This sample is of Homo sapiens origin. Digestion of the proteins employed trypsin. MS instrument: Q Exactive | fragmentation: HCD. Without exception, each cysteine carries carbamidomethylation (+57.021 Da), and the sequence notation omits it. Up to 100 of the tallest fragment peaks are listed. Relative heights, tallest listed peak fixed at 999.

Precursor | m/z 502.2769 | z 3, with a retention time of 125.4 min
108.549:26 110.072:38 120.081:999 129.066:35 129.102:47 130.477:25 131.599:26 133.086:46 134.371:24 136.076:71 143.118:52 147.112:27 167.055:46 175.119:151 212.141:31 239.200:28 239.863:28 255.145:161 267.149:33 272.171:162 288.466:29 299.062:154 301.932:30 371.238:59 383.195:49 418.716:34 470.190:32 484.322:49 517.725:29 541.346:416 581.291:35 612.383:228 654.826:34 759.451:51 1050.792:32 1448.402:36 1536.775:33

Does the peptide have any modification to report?
None to report.

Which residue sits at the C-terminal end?
Arginine, written R.

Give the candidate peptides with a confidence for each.
EEGILGFFAGLVPR (confidence 99%)

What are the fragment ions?
175.119 [y1] | 272.171 [y2] | 371.238 [y3] | 484.322 [y4] | 541.346 [y5] | 612.383 [y6] | 759.451 [y7] | 255.145 [y2-NH3] | 581.291 [b6-H2O] | 129.066 [int(AG)] | 120.081 [immonium F]